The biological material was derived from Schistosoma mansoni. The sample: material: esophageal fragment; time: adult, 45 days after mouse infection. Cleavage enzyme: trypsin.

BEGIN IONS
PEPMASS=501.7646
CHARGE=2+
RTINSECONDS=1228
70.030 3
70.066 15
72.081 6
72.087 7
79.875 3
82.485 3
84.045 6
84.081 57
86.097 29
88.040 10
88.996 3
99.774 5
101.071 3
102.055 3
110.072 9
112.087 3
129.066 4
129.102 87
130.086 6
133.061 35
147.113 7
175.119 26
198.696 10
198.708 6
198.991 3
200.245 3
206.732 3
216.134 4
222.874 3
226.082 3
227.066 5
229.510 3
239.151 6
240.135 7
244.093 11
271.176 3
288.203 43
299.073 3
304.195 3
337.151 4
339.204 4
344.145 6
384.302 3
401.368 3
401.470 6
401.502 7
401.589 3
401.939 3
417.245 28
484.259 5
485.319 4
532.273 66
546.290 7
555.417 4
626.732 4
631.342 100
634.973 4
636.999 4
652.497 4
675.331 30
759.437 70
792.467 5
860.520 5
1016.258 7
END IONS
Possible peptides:
1. DQKVDEIR: 0.99
Formula: C41H71N13O16
Share of listed intensity explained: 57%
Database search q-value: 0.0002
Residues whose order the peaks leave open: D1-Q2
Annotated peaks: 72.08 imm V | 84.05 imm E-H2O | 84.08 imm K-NH3 | 86.10 imm L/I | 88.04 a1 | 101.07 imm Q | 102.06 imm E | 112.09 imm R-NH3 | 175.12 y1 | 226.08 b2-H2O | 227.07 b2-NH3 | 244.09 b2 | 271.18 y2-NH3 | 288.20 y2 | 344.15 internal VDE | 417.25 y3 | 532.27 y4 | 631.34 y5 | 759.44 y6